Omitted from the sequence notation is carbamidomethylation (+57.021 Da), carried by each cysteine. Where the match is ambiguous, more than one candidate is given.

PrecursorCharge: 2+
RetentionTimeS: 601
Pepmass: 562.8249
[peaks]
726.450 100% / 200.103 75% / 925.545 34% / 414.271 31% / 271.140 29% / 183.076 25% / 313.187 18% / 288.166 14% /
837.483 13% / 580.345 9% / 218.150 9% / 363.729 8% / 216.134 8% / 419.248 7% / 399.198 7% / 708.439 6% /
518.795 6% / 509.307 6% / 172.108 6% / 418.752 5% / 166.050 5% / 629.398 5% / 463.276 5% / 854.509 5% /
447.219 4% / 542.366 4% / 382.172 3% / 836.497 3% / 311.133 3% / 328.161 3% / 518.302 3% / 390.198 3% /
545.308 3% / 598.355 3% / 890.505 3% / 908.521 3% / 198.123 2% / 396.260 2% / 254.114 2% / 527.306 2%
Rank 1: SKGNVQPPVAK
ID confidence: highly likely
Mods: none; Chemical formula: C49H85N15O15; Precursor error: +0.3 ppm; Neutral mass: 1123.635 Da; Order taken from the database: S1-K2, G3-P7, P8-V9, A10-K11
Identified fragments: 218.15 [y2] | 414.27 [y4] | 216.13 [b2] | 396.26 [y4-H2O] | 198.12 [b2-H2O]

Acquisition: The sample was sourced from Nicotiana benthamiana. Recorded for this sample: material: leaf. Protein digestion was performed with trypsin. Instrument: Q Exactive; fragmentation: HCD.